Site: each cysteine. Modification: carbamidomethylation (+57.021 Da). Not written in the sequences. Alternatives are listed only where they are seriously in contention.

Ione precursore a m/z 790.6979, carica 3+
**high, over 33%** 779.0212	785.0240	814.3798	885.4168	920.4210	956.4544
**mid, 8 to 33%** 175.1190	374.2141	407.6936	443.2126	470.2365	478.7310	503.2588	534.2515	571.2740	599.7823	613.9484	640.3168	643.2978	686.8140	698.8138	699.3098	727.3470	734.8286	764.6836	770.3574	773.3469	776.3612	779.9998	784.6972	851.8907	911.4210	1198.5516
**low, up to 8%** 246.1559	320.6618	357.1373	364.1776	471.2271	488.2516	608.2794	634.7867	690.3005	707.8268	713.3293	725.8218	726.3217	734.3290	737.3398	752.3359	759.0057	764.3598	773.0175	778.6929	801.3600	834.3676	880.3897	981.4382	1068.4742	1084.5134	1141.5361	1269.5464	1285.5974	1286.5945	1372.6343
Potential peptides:
#1 QSGTR(cit)HTQTSSGGQAASSHEQAR: strong
Elemental formula: C91H148N36O39
Theoretical neutral mass: 2369.0704 Da
Intensity explained: 75%
Bonds covered: 18 of 22
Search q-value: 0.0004
Source protein: Filaggrin (FLG, P20930)
Peak assignments: y(1) (175.1190), y(2) (246.1559), y(3) (374.2141), y(4) (503.2588), y(5) (640.3168), y(5)++ (320.6618), y(6) (727.3470), y(6)++ (364.1776), y(7) (814.3798), y(7)++ (407.6936), y(8) (885.4168), y(8)++ (443.2126), y(9) (956.4544), y(9)++ (478.7310), y(10) (1084.5134), y(11) (1141.5361), y(11)++ (571.2740), y(12) (1198.5516), y(12)++ (599.7823), y(13) (1285.5974), y(13)++ (643.2978), y(14)++ (686.8140), y(15)++ (737.3398), y(16)++ (801.3600), y(17)++ (851.8907), y(18)++ (920.4210), y(18)-H2O++ (911.4210), b(4)-NH3 (357.1373), b(7)-NH3 (752.3359), b(8)-NH3 (880.3897), b(9)-NH3 (981.4382), b(10)-NH3 (1068.4742), b(10)-H2O++ (534.2515), b(13)-NH3 (1269.5464), b(13)-H2O++ (634.7867), b(14)-H2O++ (698.8138), b(14)-NH3++ (699.3098), b(15)-H2O++ (734.3290), b(15)-NH3++ (734.8286), prec-H2O+++ (784.6972), prec-NH3+++ (785.0240), y(13) 13C (1286.5945)

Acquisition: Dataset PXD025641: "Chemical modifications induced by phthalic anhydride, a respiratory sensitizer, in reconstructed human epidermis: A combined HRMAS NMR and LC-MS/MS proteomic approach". Organism: Homo sapiens. The sample: material: reconstructed human epidermis. The digestion used trypsin. Spectra were acquired on Q Exactive HF.